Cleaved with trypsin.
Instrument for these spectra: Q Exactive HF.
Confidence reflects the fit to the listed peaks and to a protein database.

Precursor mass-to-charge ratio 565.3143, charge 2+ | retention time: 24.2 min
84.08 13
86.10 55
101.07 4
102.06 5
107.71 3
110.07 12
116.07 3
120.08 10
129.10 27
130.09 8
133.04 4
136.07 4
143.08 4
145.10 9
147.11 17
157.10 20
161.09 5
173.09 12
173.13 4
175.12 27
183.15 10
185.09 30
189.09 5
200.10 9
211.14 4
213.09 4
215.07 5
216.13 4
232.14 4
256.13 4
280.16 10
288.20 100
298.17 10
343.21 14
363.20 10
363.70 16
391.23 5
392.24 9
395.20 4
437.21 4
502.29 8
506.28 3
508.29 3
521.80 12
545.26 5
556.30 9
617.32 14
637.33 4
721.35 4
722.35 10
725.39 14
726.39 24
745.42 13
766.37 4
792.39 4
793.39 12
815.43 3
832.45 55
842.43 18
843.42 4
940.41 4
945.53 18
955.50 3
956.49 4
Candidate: SPLSKDVDLR [confident, 99%]
Modifications: none | Chemical formula: C48H84N14O17 | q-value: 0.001 | Residues the ladder does not order: V7-D8
Matched peaks: 288.20 = y2 | 86.10 = imm L/I | 832.45 = y7 | 185.09 = b2 | 175.12 = y1 | 157.10 = a2 | 945.53 = y8 | 842.43 = b8 | 617.32 = y5 | 84.08 = imm K-NH3 | 745.42 = y6 | 521.80 = y9++ | 298.17 = b3 | 183.15 = int PL-CO | 280.16 = b3-H2O | 556.30 = prec-H2O++ | 502.29 = y4 | 216.13 = int SK | 211.14 = int PL | 815.43 = y7-NH3 | 955.50 = b9